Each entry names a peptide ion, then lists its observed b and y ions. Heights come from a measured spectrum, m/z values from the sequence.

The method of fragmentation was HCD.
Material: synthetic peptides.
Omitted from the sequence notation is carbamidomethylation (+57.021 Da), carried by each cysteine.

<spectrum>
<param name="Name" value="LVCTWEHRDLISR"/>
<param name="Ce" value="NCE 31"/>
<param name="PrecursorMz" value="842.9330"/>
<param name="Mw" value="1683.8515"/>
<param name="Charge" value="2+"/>
<mz_array>175.119 213.160 262.151 373.190 375.235 448.757 474.238 488.319 513.278 599.277 603.346 606.318 655.819 656.841 712.361 736.857 759.447 786.391 789.360 896.506 926.419 1082.520 1197.547 1310.631 1312.676 1510.747</mz_array>
<intensity_array>0.500 0.110 0.160 0.120 0.070 0.570 0.060 1.000 0.040 0.130 0.210 0.060 0.180 0.130 0.110 0.170 0.020 0.070 0.030 0.150 0.030 0.060 0.510 0.050 0.030 0.050</intensity_array>
<label>"y1" "b2" "y2" "b3" "y3" "y7(2+)" "b4" "y4" "y8(2+)" "b9(2+)" "y5" "y9(2+)" "b10(2+)" "y10(2+)" "b11(2+)" "y11(2+)" "y6" "y12(2+)" "b6" "y7" "b7" "b8" "b9" "b10" "y10" "b12"</label>
</spectrum>

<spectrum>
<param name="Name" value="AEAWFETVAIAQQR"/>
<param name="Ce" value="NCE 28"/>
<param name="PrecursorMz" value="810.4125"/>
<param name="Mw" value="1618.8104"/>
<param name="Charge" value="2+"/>
<mz_array>175.119 201.087 272.124 303.178 431.236 458.203 502.273 605.272 615.357 674.854 686.394 734.314 785.463 835.362 886.510 934.430 1005.468 1015.553 1162.621 1348.701 1419.738</mz_array>
<intensity_array>0.093 0.227 0.412 0.093 0.227 0.237 0.629 0.113 0.433 0.062 0.907 0.093 0.371 0.041 0.711 0.052 0.052 0.845 1.000 0.103 0.031</intensity_array>
<label>"y1" "b2" "b3" "y2" "y3" "b4" "y4" "b5" "y5" "y11(2+)" "y6" "b6" "y7" "b7" "y8" "b8" "b9" "y9" "y10" "y11" "y12"</label>
</spectrum>

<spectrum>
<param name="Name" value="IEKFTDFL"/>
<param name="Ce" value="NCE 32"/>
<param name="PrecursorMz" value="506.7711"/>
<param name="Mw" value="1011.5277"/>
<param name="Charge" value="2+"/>
<mz_array>132.102 243.134 279.170 367.690 371.229 495.245 518.297 619.345 642.313 734.372 770.408 881.440 899.451</mz_array>
<intensity_array>1.000 0.270 0.540 0.120 0.080 0.040 0.240 0.090 0.060 0.620 0.530 0.350 0.390</intensity_array>
<label>"y1" "b2" "y2" "b6(2+)" "b3" "y4" "b4" "b5" "y5" "b6" "y6" "b7" "y7"</label>
</spectrum>

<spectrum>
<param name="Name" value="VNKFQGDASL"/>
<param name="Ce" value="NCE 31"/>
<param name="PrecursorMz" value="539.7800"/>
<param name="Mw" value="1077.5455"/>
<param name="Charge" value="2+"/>
<mz_array>132.102 214.119 219.134 290.171 342.214 395.198 430.717 462.219 489.282 590.278 617.341 737.346 789.389 860.426 865.441 947.458 979.484</mz_array>
<intensity_array>0.598 0.217 1.000 0.082 0.103 0.124 0.052 0.082 0.217 0.062 0.299 0.062 0.165 0.258 0.340 0.217 0.268</intensity_array>
<label>"y1" "b2" "y2" "y3" "b3" "b7(2+)" "b8(2+)" "y5" "b4" "y6" "b5" "y7" "b7" "b8" "y8" "b9" "y9"</label>
</spectrum>

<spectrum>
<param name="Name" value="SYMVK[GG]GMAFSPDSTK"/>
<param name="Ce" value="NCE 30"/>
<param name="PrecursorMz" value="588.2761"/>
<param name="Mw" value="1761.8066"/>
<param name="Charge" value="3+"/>
<mz_array>147.113 248.160 251.103 274.140 317.656 335.193 382.143 450.219 481.212 547.272 634.304 641.808 691.343 723.349 756.863 780.371 781.373 838.395 852.410 911.411 982.448 983.450 1040.472 1282.610</mz_array>
<intensity_array>0.160 0.100 0.690 0.120 0.120 0.220 0.290 0.130 0.060 1.000 0.890 0.620 0.330 0.040 0.220 0.080 0.720 0.030 0.620 0.060 0.080 0.140 0.680 0.110</intensity_array>
<label>"y1" "y2" "b2" "y5(2+)" "y6(2+)" "y3" "b3" "y4" "b4" "y5" "y6" "y11(2+)" "y12(2+)" "b5" "y13(2+)" "b6" "y7" "y14(2+)" "y8" "b7" "b8" "y9" "y10" "y11"</label>
</spectrum>

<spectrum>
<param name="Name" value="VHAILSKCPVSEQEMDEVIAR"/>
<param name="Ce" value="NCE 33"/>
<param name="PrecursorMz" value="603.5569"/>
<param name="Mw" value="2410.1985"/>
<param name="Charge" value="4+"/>
<mz_array>175.119 180.124 229.658 237.135 246.156 308.172 359.240 421.256 455.252 458.309 503.779 534.340 553.313 587.351 596.829 621.372 661.350 702.378 725.380 749.467 789.901 833.419 909.497 962.461 977.456 1105.619</mz_array>
<intensity_array>0.270 0.010 0.010 0.620 0.280 0.490 0.730 0.290 0.050 0.540 0.030 0.200 0.110 0.550 0.050 0.080 0.100 1.000 0.110 0.020 0.160 0.340 0.080 0.140 0.020 0.080</intensity_array>
<label>"y1" "y3(2+)" "y4(2+)" "b2" "y2" "b3" "y3" "b4" "b8(2+)" "y4" "b9(2+)" "b5" "b10(2+)" "y5" "b11(2+)" "b6" "b12(2+)" "y6" "b13(2+)" "b7" "b14(2+)" "y7" "b8" "y8" "b17(2+)" "b10"</label>
</spectrum>

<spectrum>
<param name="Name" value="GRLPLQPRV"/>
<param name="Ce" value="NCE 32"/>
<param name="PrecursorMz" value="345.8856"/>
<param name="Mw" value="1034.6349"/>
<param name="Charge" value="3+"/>
<mz_array>118.086 186.124 212.637 214.130 274.187 327.214 355.221 371.240 424.267 499.299 537.351 612.383 665.409</mz_array>
<intensity_array>0.060 0.050 0.040 0.320 0.060 1.000 0.010 0.860 0.070 0.190 0.340 0.020 0.010</intensity_array>
<label>"y1" "y3(2+)" "b4(2+)" "b2" "y2" "b3" "y6(2+)" "y3" "b4" "y4" "b5" "y5" "b6"</label>
</spectrum>